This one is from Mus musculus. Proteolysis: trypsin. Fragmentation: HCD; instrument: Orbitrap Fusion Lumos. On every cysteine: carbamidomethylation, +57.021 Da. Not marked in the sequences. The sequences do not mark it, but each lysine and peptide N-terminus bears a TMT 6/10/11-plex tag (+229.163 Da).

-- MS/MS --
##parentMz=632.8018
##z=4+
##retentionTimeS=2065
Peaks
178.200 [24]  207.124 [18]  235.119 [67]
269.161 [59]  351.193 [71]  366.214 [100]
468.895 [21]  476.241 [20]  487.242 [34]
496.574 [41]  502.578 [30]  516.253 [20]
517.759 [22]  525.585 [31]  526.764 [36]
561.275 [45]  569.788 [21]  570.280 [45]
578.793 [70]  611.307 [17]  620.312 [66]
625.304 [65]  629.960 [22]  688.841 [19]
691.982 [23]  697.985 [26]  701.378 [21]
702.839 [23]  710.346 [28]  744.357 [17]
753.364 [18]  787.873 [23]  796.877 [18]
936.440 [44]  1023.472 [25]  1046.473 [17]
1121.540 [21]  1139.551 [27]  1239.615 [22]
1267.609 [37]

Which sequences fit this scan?
1) RAEDSYTSQHTSPESEGAPHL	firm, 99%

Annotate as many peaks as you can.
269.161 is y2, 366.214 is y3, 710.346 is y7, 936.440 is y9, 1023.472 is y10, 701.378 is b4, 351.193 is b4²⁺, 476.241 is b6²⁺, 526.764 is b7²⁺, 1139.551 is b8, 570.280 is b8²⁺, 1267.609 is b9, 702.839 is b10²⁺, 468.895 is b10³⁺, 753.364 is b11²⁺, 502.578 is b11³⁺, 796.877 is b12²⁺, 1046.473 is b17²⁺, 697.985 is b17³⁺, 517.759 is b7-H2O²⁺, 1121.540 is b8-H2O, 561.275 is b8-H2O²⁺, 625.304 is b9-H2O²⁺, 744.357 is b11-H2O²⁺, 787.873 is b12-H2O²⁺, 1239.615 is a9, 207.124 is int PH-CO, 235.119 is int PH

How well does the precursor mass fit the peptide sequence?
The theoretical m/z is 632.8017, which gives an error of +0.1 ppm.

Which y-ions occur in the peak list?
y2, y3, y7, y9 and y10.